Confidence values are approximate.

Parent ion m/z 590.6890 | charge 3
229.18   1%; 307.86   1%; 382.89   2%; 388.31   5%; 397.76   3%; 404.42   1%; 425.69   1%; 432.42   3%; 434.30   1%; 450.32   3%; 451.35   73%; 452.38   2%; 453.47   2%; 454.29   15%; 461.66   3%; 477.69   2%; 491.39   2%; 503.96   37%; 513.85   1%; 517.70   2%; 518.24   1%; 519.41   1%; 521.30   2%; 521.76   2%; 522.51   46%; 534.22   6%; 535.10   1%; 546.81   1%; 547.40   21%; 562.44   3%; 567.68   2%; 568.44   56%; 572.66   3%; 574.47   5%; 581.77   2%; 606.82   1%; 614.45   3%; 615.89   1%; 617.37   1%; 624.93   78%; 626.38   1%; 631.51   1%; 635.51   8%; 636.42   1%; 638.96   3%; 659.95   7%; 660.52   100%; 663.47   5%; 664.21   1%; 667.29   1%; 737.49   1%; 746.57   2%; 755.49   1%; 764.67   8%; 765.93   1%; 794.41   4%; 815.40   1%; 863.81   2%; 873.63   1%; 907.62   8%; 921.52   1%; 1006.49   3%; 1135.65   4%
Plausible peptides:
1. [+304.2071]-VMQMLVELAK[+304.2071] (prob. 0.99)
Monoisotopic mass: 1769.0440 Da
Annotation: y4(2+) at 382.89; y5(2+) at 432.42; y1 at 451.35; y1 M+1 at 452.38; b5(2+) at 454.29; b6(2+) at 503.96; y2 at 522.51; b7(2+) at 568.44; b8(2+) at 624.93; y3 at 635.51; y3 M+1 at 636.42; b9(2+) at 660.52; b3 at 663.47; y4 at 764.67; b4 at 794.41; b5 at 907.62; b6 at 1006.49; b7 at 1135.65

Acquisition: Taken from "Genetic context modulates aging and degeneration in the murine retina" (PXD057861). In terms of species, the sample is from Mus musculus. Recorded for this sample: material: retina; mixed conditions: nine mouse strains at 4, 12 and 18 months, both sexes, plus pooled carrier channel. Proteins were cut into peptides with trypsin. Spectra were recorded on Orbitrap Eclipse using CID fragmentation. Low-resolution MS/MS; allow 0.5 m/z on fragment masses.